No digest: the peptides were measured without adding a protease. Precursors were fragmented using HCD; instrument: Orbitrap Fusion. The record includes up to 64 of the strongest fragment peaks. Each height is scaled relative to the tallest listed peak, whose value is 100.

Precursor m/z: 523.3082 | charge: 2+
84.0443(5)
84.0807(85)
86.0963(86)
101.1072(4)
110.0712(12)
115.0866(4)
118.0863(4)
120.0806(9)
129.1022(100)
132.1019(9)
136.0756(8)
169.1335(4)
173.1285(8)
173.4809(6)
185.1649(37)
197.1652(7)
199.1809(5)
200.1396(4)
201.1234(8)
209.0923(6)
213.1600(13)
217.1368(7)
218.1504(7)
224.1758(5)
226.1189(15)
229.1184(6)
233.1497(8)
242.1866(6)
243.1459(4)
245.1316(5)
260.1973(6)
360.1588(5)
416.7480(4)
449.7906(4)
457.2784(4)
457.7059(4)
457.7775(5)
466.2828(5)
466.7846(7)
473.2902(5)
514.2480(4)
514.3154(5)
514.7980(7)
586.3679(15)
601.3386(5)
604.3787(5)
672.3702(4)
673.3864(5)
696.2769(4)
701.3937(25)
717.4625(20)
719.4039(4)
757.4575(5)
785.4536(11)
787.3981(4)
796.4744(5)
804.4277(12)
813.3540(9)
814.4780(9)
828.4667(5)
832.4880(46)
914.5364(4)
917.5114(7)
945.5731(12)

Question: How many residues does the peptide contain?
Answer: The peptide is 9 residues long.

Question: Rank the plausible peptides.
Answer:
1. KLMLDLNKA, 99%

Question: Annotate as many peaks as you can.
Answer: immonium K-NH3 (84.0807) | immonium L/I (86.0963) | a1 (101.1072) | y2-H2O (200.1396) | y2-NH3 (201.1234) | y2 (218.1504) | b2-H2O (224.1758) | b2 (242.1866) | internal MLD (360.1588) | precursor-NH3++ (514.7980) | b5 (601.3386) | y6 (673.3864) | y7-NH3 (787.3981) | y7 (804.4277) | b7 (828.4667) | y8 (917.5114)
Apparently also in the isolation window: VLDSRTLKL [z=2] - y1 (132.1019) | b2 (213.1600) | y2 (260.1973) | b6 (672.3702) | y6 (717.4625) | b7 (785.4536) | y7 (832.4880) | y8 (945.5731)